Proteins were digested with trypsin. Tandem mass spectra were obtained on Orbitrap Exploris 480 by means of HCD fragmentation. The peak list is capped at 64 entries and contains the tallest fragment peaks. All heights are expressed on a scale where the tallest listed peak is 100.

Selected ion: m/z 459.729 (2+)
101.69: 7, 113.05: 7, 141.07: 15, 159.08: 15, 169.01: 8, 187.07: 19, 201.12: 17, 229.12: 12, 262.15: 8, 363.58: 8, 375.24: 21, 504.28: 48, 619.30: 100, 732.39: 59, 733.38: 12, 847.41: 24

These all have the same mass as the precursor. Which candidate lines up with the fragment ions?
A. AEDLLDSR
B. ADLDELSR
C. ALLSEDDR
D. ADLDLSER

B
Matched b and y ions by option: 2 for A, 7 for B, 1 for C and 5 for D.

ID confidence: high
Peak labels:
a2: 159.08
b2: 187.07
internal LS: 201.12
internal DL: 229.12
y2: 262.15
y3: 375.24
y4: 504.28
y5: 619.30
y6: 732.39
y7: 847.41